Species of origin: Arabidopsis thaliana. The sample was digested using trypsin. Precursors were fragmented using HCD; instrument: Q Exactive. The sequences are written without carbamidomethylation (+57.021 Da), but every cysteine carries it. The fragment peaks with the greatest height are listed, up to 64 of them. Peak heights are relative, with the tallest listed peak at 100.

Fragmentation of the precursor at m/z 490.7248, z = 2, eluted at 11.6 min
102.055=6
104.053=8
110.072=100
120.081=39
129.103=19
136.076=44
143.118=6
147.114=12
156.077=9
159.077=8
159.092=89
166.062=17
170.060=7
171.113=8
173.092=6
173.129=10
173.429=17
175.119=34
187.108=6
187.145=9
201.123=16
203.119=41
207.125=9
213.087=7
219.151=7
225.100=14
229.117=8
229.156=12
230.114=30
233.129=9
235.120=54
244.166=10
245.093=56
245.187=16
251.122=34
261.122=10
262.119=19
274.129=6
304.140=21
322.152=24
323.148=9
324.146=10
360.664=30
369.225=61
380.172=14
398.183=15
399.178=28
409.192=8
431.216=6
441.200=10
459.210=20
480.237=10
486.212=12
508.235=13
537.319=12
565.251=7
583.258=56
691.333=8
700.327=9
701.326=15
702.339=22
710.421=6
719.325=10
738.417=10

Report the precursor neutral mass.
Neutral mass = 2 × (m/z − 1.00728) = 979.435 Da.

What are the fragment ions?
* 110.072 = Imm-H
* 136.076 = Imm-Y
* 159.092 = Imm-W
* 233.129 = a2
* 261.122 = b2
* 262.119 = y2
* 304.140 = internal HPS-18
* 322.152 = internal HPS
* 360.664 = y6(2+)
* 380.172 = b3-18
* 398.183 = b3
* 399.178 = y3
* 409.192 = y7(2+)
* 459.210 = internal HPSH
* 486.212 = y4
* 508.235 = internal PSHW
* 565.251 = y5-18
* 583.258 = y5
* 691.333 = a6
* 701.326 = b6-18
* 719.325 = b6

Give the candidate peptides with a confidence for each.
{"YPHPSHWG": "firm"}

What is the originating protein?
DNA-directed RNA polymerases IV and V subunit 2 (NRPD2, Q9LK40), residues 508 to 515; the same sequence is also encoded elsewhere (other genes: 2).

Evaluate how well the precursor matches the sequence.
Calculated m/z 490.7223 implies an error of +5.1 ppm.

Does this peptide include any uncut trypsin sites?
There are none.